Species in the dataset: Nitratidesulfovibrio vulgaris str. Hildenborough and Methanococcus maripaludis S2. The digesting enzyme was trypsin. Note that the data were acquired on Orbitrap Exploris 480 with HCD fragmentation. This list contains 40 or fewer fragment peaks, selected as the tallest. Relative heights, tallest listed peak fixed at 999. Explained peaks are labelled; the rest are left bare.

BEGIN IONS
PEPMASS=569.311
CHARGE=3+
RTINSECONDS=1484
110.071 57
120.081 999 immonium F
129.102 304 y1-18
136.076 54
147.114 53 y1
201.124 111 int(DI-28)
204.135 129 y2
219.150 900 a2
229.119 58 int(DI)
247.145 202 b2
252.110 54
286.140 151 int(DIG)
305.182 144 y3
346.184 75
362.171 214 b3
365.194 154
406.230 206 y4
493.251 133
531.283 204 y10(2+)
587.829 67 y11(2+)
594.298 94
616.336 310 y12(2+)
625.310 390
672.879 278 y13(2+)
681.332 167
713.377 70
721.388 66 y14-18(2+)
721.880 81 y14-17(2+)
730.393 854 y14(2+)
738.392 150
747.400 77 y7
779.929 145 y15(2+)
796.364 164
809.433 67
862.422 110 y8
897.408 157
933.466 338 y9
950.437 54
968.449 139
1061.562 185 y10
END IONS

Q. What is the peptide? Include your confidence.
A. FVDIGLKADNNITTGK
Conf.: secure
Another precursor seems to contribute: HNLPYIATDSTFGNR/3 at m/z 569.28, with b2 252.110, y3 346.184, b3 365.194, y4 493.251, y5 594.298, b5 625.310, y6 681.332, b6 738.392, y7 796.364, b7 809.433, y8 897.408, y9 968.449